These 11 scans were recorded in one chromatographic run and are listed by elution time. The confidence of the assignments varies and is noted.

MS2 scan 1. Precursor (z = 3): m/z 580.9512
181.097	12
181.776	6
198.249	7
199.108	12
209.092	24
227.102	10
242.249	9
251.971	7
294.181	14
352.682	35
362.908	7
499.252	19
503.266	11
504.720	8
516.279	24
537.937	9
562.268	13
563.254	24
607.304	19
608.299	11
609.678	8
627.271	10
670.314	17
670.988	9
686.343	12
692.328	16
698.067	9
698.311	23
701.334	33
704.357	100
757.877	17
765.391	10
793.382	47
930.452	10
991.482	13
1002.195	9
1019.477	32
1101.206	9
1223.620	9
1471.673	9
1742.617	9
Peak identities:
| m/z | ion |
|---|---|
| 199.108 | a2 |
| 209.092 | b2-18 |
| 227.102 | b2 |
| 352.682 | y7(2+) |
| 537.937 | y15(3+) |
| 607.304 | y6 |
| 608.299 | y11(2+) |
| 686.343 | y7-18 |
| 692.328 | y13-18(2+) |
| 701.334 | y13(2+) |
| 704.357 | y7 |
| 757.877 | y14(2+) |
| 793.382 | b7-18 |
| 930.452 | y9 |
| 1019.477 | b9-18 |
Best candidate: EPIADREPEPGSQTSK
Match probability: 0.90
Mods: none
Precursor error: -0.5 ppm
Explained intensity: 56%
Backbone bonds with an ion: 7 of 15
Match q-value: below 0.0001
Protein: Pentapeptide repeat family protein (CT1045, Q8KDK2)

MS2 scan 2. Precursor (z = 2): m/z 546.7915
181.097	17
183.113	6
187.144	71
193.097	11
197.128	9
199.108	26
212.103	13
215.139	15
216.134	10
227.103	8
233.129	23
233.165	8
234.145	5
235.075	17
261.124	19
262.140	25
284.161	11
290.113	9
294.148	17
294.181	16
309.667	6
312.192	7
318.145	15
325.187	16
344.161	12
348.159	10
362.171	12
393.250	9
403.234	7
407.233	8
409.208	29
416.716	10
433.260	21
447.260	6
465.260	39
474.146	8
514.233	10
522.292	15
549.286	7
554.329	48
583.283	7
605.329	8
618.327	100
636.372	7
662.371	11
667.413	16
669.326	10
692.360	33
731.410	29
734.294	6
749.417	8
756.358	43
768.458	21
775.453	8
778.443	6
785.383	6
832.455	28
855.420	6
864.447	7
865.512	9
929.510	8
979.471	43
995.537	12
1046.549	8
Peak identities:
| m/z | ion |
|---|---|
| 233.129 | a2 |
| 261.124 | b2 |
| 294.148 | y2 |
| 294.181 | internal PTL-18 |
| 309.667 | y5(2+) |
| 312.192 | internal PTL |
| 325.187 | internal LPN |
| 344.161 | b3-18 |
| 362.171 | b3 |
| 407.233 | y3 |
| 433.260 | y8-64(2+) |
| 465.260 | y8(2+) |
| 554.329 | y5-64 |
| 618.327 | y5 |
| 636.372 | internal PTLPNI |
| 667.413 | y6-64 |
| 669.326 | b6-17 |
| 731.410 | y6 |
| 768.458 | y7-64 |
| 832.455 | y7 |
| 865.512 | y8-64 |
| 929.510 | y8 |
Best candidate: YPTLPNIM[+15.9949]K
Match probability: 0.99
Mods: oxidation on M8
Precursor error: -0.1 ppm
Explained intensity: 44%
Backbone bonds with an ion: 6 of 8
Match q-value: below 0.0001
Protein: Electron transfer flavoprotein subunit beta (etfB, Q8KAL4)

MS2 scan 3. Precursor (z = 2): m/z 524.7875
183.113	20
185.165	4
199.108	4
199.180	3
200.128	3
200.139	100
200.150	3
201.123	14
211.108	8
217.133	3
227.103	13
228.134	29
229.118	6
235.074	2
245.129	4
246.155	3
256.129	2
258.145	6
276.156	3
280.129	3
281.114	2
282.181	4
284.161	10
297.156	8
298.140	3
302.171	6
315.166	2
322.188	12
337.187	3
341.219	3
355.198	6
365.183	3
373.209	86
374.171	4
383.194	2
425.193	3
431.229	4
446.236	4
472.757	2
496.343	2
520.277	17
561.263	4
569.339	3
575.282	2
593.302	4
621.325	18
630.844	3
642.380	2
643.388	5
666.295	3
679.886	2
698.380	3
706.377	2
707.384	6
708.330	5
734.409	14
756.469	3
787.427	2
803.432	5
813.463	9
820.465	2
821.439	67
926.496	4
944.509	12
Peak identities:
| m/z | ion |
|---|---|
| 183.113 | internal LS-18 |
| 199.108 | internal PE-28 |
| 200.139 | a2 |
| 201.123 | internal LS |
| 211.108 | b2-17 |
| 217.133 | internal FP-28 |
| 227.103 | internal PE |
| 228.134 | b2 |
| 245.129 | internal FP |
| 258.145 | y2-18 |
| 276.156 | y2 |
| 284.161 | internal SLT-18 |
| 297.156 | b3-18 |
| 298.140 | b3-17 |
| 302.171 | internal SLT |
| 315.166 | b3 |
| 355.198 | y3-18 |
| 373.209 | y3 |
| 374.171 | internal FPE |
| 520.277 | y4 |
| 621.325 | y5 |
| 734.409 | y6 |
| 803.432 | y7-18 |
| 821.439 | y7 |
Best candidate: NLSLTFPEK
Match probability: 0.99
Mods: none
Precursor error: +0.4 ppm
Explained intensity: 75%
Backbone bonds with an ion: 6 of 8
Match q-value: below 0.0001
Protein: Acyltransferase, HtrB/MsbB family (CT0211, Q8KFV9)

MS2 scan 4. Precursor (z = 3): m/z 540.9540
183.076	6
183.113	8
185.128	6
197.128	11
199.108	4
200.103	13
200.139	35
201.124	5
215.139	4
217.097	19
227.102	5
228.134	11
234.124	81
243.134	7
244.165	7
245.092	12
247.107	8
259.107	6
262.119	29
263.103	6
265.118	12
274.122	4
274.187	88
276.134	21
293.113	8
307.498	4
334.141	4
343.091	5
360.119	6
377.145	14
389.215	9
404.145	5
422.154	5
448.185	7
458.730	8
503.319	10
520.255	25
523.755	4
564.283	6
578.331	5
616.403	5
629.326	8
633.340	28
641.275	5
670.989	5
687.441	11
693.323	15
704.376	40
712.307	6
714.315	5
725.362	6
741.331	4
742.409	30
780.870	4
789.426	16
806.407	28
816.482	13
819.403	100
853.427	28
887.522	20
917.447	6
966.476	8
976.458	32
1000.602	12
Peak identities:
| m/z | ion |
|---|---|
| 183.076 | b2-17 |
| 200.103 | b2 |
| 503.319 | y4 |
| 616.403 | y5 |
| 687.441 | y6 |
| 816.482 | y7 |
| 887.522 | y8 |
| 1000.602 | y9 |
Best candidate: AQEYELAEAIEKVK
Match probability: 0.90
Mods: none
Precursor error: -0.3 ppm
Explained intensity: 9%
Backbone bonds with an ion: 7 of 13
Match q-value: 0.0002
Protein: Large ribosomal subunit protein uL1 (rplA, Q8KG18)
Probable second peptide in the scan: NFDALMDVR (2+, m/z 540.76): b2 262.119, y2 274.187, b3 377.145, y3 389.215, b4 448.185, y4 520.255, y5 633.340, y6 704.376, y7 819.403, y8 966.476

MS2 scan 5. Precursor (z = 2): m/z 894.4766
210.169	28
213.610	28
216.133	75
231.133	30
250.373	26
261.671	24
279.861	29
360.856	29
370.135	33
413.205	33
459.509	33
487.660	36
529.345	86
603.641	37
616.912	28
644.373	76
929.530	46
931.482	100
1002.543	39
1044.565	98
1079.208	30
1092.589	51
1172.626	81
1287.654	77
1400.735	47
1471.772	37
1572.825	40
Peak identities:
| m/z | ion |
|---|---|
| 216.133 | b2 |
| 529.345 | y4 |
| 644.373 | y5 |
| 931.482 | y8 |
| 1044.565 | y9 |
| 1172.626 | y10 |
| 1287.654 | y11 |
| 1400.735 | y12 |
| 1471.772 | y13 |
| 1572.825 | y14 |
Best candidate: SKTALDQITADDILQR
Match probability: 0.99
Mods: none
Precursor error: -2.1 ppm
Explained intensity: 56%
Backbone bonds with an ion: 9 of 15
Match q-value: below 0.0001
Protein: Cysteine synthase/cystathionine beta-synthase family protein (CT1921, Q8KB68)

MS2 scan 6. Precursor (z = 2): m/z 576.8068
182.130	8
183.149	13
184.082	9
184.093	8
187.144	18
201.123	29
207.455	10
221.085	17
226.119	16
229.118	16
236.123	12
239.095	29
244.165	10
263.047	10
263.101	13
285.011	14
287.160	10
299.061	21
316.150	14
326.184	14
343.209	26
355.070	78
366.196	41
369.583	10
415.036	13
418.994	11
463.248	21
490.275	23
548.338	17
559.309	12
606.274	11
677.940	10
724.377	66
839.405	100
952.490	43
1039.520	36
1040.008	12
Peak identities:
| m/z | ion |
|---|---|
| 201.123 | b2 |
| 229.118 | internal ID |
| 263.101 | internal DF |
| 316.150 | internal SID |
| 326.184 | y3-17 |
| 343.209 | y3 |
| 490.275 | y4 |
| 724.377 | y6 |
| 839.405 | y7 |
| 952.490 | y8 |
| 1039.520 | y9 |
Best candidate: LSIDFSFPAR
Match probability: 0.99
Mods: none
Precursor error: +1.3 ppm
Explained intensity: 46%
Backbone bonds with an ion: 6 of 9
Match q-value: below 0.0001
Protein: Hydroxyneurosporene dehydrogenase (crtC, Q9F723)

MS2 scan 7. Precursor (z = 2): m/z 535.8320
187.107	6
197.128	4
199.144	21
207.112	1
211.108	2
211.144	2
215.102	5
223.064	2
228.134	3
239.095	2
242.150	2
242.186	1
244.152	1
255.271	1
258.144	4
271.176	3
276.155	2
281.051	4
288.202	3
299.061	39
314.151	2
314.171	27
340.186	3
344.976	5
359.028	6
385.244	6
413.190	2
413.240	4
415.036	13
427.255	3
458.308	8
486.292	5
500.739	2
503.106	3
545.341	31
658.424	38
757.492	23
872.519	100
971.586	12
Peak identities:
| m/z | ion |
|---|---|
| 187.107 | internal VD-28 |
| 199.144 | b2 |
| 215.102 | internal VD |
| 258.144 | internal LSG |
| 271.176 | y2-17 |
| 288.202 | y2 |
| 314.171 | b3 |
| 385.244 | a4 |
| 413.240 | b4 |
| 427.255 | internal VDVL |
| 458.308 | y4 |
| 545.341 | y5 |
| 658.424 | y6 |
| 757.492 | y7 |
| 872.519 | y8 |
| 971.586 | y9 |
Best candidate: VVDVLSGILR
Match probability: 0.99
Mods: none
Precursor error: -0.1 ppm
Explained intensity: 73%
Backbone bonds with an ion: 7 of 9
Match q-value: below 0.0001
Protein: Exopolyphosphatase, putative (CT1713, Q8KBS0)

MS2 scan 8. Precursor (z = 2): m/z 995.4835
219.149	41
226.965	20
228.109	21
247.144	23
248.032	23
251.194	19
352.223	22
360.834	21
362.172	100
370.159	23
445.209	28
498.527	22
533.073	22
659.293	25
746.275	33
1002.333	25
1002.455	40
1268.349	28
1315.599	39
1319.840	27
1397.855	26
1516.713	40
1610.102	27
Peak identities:
| m/z | ion |
|---|---|
| 219.149 | a2 |
| 247.144 | b2 |
| 362.172 | b3 |
| 1315.599 | y10 |
Best candidate: VFDLSITDNDHYFYLK
Match probability: 0.60
Other contenders: other (prob. 0.40)

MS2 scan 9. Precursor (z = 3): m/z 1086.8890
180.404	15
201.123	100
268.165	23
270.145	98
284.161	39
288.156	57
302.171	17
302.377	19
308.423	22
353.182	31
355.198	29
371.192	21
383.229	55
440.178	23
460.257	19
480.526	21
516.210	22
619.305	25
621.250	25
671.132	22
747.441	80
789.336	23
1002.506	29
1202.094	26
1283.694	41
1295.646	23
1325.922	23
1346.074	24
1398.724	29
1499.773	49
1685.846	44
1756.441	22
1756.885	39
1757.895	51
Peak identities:
| m/z | ion |
|---|---|
| 201.123 | b2 |
| 268.165 | internal PAV |
| 270.145 | b3-18 |
| 284.161 | internal VSP |
| 288.156 | b3 |
| 302.171 | internal SLT |
| 355.198 | internal PAVS |
| 383.229 | b4-18 |
| 747.441 | y6 |
| 1202.094 | y21(2+) |
| 1283.694 | y11 |
| 1398.724 | y12 |
| 1499.773 | y13 |
| 1685.846 | y14 |
| 1756.885 | y15 |
| 1757.895 | y15+i |
Best candidate: SISLTPAVSPDGTYIAWTDYTSGKPNLYIK
Match probability: 0.90
Mods: none
Precursor error: -1.4 ppm
Explained intensity: 65%
Backbone bonds with an ion: 9 of 29
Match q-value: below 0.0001
Protein: Protein TolB homolog (CT0636, Q8KEQ0)

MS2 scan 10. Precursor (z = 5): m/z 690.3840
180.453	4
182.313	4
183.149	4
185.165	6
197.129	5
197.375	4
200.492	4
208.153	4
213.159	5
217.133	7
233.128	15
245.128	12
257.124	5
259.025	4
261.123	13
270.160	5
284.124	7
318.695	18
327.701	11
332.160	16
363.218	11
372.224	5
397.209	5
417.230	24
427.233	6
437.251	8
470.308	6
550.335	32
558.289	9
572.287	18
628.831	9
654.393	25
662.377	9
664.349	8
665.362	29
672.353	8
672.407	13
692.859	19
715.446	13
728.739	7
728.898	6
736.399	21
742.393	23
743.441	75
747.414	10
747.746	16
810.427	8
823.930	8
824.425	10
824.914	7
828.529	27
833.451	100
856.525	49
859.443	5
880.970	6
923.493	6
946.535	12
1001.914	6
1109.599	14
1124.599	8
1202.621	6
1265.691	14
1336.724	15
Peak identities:
| m/z | ion |
|---|---|
| 185.165 | internal LV-28 |
| 197.129 | internal PV |
| 213.159 | internal LV |
| 233.128 | internal PY-28 |
| 261.123 | internal PY |
| 284.124 | internal PAD |
| 327.701 | b6-18(2+) |
| 332.160 | internal PYA |
| 363.218 | b7-18(2+) |
| 372.224 | b7(2+) |
| 397.209 | internal LPAD |
| 417.230 | y7(2+) |
| 437.251 | y3 |
| 470.308 | b4 |
| 550.335 | y4 |
| 654.393 | b6-18 |
| 665.362 | y5 |
| 672.407 | b6 |
| 715.446 | a7 |
| 736.399 | y6 |
| 743.441 | b7 |
| 747.414 | b22(3+) |
| 747.746 | b22(3+)+i |
| 828.529 | a8 |
| 833.451 | y7 |
| 856.525 | b8 |
| 946.535 | y8 |
| 1109.599 | y9 |
| 1265.691 | y11 |
| 1336.724 | y12 |
Best candidate: RTLVTTALPYANGPVHLGHLAGVYLPADIYVR
Match probability: 0.90
Mods: none
Precursor error: +0.3 ppm
Explained intensity: 70%
Backbone bonds with an ion: 14 of 31
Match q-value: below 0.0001
Protein: Methionine--tRNA ligase (metG, P59077)

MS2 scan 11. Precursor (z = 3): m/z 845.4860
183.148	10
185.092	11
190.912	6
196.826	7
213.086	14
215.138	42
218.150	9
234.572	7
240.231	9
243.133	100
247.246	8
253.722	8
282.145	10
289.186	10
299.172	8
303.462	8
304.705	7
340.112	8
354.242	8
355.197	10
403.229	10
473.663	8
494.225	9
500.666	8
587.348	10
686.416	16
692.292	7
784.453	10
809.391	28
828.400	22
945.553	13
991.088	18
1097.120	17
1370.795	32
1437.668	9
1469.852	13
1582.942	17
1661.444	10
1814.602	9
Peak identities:
| m/z | ion |
|---|---|
| 185.092 | internal PD-28 |
| 213.086 | internal PD |
| 215.138 | a2 |
| 218.150 | y2 |
| 243.133 | b2 |
| 289.186 | y3 |
| 299.172 | internal GQI |
| 587.348 | y6 |
| 686.416 | y7 |
| 991.088 | y20(2+) |
| 1097.120 | y22(2+) |
| 1370.795 | y14 |
| 1469.852 | y15 |
| 1582.942 | y16 |
Best candidate: IEVPDPTTVLVSGIDKALVGQIAAK
Match probability: 0.90
Mods: none
Precursor error: -0.2 ppm
Explained intensity: 56%
Backbone bonds with an ion: 10 of 24
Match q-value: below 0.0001
Protein: Large ribosomal subunit protein uL6 (rplF, Q8KAI6)

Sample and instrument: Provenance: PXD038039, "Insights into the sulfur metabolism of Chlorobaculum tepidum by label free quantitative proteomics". Material from Chlorobaculum tepidum TLS was analysed. Sample conditions: material: whole cell lysate; time: 40 hours post incubation. Proteins were subjected to digestion with trypsin. Fragmentation: HCD.